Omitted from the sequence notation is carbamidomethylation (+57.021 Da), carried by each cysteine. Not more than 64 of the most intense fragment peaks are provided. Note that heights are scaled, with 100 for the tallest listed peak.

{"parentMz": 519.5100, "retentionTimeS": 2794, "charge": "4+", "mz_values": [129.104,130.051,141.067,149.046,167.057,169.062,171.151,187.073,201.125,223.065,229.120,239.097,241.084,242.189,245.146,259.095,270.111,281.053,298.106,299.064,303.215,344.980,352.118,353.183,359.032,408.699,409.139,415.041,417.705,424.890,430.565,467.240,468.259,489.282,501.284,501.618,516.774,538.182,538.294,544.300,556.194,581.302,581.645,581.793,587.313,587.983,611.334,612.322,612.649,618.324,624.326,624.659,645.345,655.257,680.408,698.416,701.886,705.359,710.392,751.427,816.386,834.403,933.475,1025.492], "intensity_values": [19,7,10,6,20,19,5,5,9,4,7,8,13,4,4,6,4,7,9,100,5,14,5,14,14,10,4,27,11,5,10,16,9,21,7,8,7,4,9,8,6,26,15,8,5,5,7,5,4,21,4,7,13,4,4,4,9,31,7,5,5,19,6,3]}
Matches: {"EGQ(+0.98)EEVLKEVVESEGERK": 0.99}
Bond coverage: 14 of 17
Species: Homo sapiens
Neutral mass: 2074.011 Da
Marked peaks: y1-H2O+ at 129.104, b2-H2O+ at 169.062, b2+ at 187.073, int EV-CO at 201.125, int EV at 229.120, int Q(+0.98)E-H2O at 241.084, int LK at 242.189, y4++ at 245.146, int Q(+0.98)E at 259.095, b3-H2O+ at 298.106, y2+ at 303.215, y6++ at 353.183, y7-H2O++ at 408.699, y7++ at 417.705, y11+++ at 430.565, y8++ at 467.240, y12+++ at 468.259, y4+ at 489.282, y13+++ at 501.284, y13+++ isotope at 501.618, y9++ at 516.774, y14+++ at 544.300, b5-H2O+ at 556.194, y10++ at 581.302, y15+++ at 587.313, b11-H2O++ at 612.322, y5+ at 618.324, y11++ at 645.345, b6-H2O+ at 655.257, y12++ at 701.886, y6+ at 705.359, y13++ at 751.427, y7-H2O+ at 816.386, y7+ at 834.403, y8+ at 933.475, b9-H2O+ at 1025.492

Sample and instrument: Organism(s): Homo sapiens. The proteins underwent trypsin digestion. Peptides were fragmented with HCD.